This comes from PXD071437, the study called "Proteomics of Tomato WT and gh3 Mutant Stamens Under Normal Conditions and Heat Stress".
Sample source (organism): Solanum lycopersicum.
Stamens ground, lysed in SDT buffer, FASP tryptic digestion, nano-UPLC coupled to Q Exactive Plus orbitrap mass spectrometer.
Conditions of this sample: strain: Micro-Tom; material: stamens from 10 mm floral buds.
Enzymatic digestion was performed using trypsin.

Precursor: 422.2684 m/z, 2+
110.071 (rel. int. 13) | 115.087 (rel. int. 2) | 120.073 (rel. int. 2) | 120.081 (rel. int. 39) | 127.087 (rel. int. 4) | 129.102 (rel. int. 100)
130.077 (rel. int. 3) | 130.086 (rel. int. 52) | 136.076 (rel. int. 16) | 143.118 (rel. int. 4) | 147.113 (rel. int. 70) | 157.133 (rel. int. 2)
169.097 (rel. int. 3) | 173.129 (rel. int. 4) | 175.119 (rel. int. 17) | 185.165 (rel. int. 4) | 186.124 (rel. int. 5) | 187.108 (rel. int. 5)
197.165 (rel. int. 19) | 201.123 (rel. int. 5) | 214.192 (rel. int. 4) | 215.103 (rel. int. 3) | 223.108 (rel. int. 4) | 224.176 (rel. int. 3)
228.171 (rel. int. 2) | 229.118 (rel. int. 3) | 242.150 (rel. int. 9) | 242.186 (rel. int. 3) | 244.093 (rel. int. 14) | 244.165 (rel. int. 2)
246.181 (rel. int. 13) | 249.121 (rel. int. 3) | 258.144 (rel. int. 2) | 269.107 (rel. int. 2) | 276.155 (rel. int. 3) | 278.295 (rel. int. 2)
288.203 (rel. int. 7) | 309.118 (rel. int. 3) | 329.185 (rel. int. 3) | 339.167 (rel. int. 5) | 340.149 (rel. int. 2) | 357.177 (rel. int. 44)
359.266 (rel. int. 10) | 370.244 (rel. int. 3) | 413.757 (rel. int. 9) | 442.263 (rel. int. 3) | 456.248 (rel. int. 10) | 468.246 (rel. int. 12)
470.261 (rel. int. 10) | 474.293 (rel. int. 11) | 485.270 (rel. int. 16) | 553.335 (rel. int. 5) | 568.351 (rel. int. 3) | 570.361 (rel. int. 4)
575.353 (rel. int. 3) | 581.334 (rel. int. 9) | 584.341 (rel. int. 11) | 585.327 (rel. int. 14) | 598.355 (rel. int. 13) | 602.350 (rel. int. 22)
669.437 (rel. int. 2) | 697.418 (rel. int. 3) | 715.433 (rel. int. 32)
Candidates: {"KIQDLVK": 0.99}
PTMs: none; Molecular formula: C38H70N10O11; Monoisotopic mass: 842.5226 Da; Precursor error: -0.4 ppm; Explained intensity: 72%; Bond coverage: 6 of 6; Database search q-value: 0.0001; Source protein: DNA-directed RNA polymerase (A0A3Q7H7Q7); Position in protein: 317-323; Precursor neutral mass: 842.522 Da
Explained peaks:
- 129.102: y1-H2O
- 130.086: y1-NH3
- 147.113: y1
- 201.123: int. DL-CO
- 214.192: a2
- 224.176: b2-H2O
- 228.171: y2-H2O
- 229.118: int. DL
- 242.150: int. IQ
- 242.186: b2
- 244.093: int. QD
- 246.181: y2
- 357.177: int. IQD
- 359.266: y3
- 370.244: b3
- 413.757: precursor-NH3^2+
- 456.248: int. QDLV
- 468.246: b4-NH3
- 470.261: int. IQDL
- 474.293: y4
- 485.270: b4
- 570.361: a5
- 581.334: b5-NH3
- 584.341: y5-H2O
- 585.327: y5-NH3
- 598.355: b5
- 602.350: y5
- 697.418: b6
- 715.433: y6